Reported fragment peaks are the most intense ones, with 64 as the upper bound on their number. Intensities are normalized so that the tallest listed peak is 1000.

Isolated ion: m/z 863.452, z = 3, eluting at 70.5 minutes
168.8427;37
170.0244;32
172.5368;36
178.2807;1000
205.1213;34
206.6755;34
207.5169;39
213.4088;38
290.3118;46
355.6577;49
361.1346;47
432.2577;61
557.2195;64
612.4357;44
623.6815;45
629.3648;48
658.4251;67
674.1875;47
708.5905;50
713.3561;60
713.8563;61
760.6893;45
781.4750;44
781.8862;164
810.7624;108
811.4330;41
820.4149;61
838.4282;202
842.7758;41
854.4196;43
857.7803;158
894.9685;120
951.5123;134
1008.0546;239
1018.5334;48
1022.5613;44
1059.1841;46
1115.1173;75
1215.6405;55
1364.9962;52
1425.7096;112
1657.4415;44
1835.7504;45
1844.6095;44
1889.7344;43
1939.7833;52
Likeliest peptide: GTSDNVLLLLHGTGGNEHDLLSLGR [very likely]
PTMs: none; Molecular formula: C110H182N34O38; Matched intensity: 41%; Bond coverage: 10 of 24; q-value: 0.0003; Protein match: Putative hydrolase MhqD (mhqD, O34842); Species: Bacillus subtilis; Precursor neutral mass: 2587.334 Da; Stretches of unproven order: G1-T2, S3-D4, N5-V6, G12-D19, S22-R25
Explained peaks:
432.2577  y4
658.4251  y6
1425.7096  y14
713.3561  y14++
781.8862  y15++
838.4282  y16++
894.9685  y17++
951.5123  y18++
1008.0546  y19++
1215.6405  y23++
810.7624  y23+++
361.1346  b4
557.2195  b6-NH3
857.7803  p-NH3+++
713.8563  y14++ iso1

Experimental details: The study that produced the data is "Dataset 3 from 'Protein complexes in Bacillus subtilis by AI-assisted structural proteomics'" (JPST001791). Material from Bacillus subtilis subsp. subtilis str. 168 was analysed. Conditions of this sample: strain: 168; material: cells, soluble proteome; treatment: in-cell crosslinking with DSSO; extract: crosslinked peptides enriched by cation exchange and size exclusion chromatography. Digestion enzyme: trypsin. Note that the instrument was Orbitrap Fusion Lumos.